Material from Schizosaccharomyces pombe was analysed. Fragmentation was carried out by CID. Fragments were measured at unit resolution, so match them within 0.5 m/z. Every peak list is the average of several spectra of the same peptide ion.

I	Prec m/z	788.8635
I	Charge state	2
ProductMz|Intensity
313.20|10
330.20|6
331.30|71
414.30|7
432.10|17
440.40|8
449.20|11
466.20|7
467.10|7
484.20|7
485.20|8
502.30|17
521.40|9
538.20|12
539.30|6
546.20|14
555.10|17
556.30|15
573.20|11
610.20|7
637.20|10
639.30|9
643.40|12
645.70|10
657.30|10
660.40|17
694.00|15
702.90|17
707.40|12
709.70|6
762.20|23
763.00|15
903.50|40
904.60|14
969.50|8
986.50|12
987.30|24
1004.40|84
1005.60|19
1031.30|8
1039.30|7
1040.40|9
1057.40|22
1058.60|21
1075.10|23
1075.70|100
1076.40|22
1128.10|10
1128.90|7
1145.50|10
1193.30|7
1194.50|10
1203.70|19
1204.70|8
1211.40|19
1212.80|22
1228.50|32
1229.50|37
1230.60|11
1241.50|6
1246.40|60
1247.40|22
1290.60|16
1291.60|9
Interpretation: TANSQATENNNTPSK
Match confidence: almost certain
Calculated monoisotopic mass: 1575.7125 Da | Matched intensity: 63% | Taxon: Schizosaccharomyces pombe
Explained peaks: 313.20 [y3-H2O] | 331.30 [y3] | 414.30 [y4-H2O] | 432.10 [y4] | 484.20 [b5-H2O] | 485.20 [b5-NH3] | 502.30 [b5] | 546.20 [y5] | 573.20 [b6] | 643.40 [y6-NH3] | 657.30 [b7-NH3] | 660.40 [y6] | 702.90 [y13^2] | 903.50 [y8] | 904.60 [y8 isotope] | 986.50 [y9-H2O] | 1004.40 [y9] | 1005.60 [y9 isotope] | 1031.30 [b10] | 1075.70 [y10] | 1145.50 [b11] | 1203.70 [y11] | 1204.70 [y11 isotope] | 1228.50 [b12-H2O] | 1229.50 [b12-NH3] | 1230.60 [b12-NH3 isotope] | 1246.40 [b12] | 1247.40 [b12 isotope] | 1290.60 [y12] | 1291.60 [y12 isotope]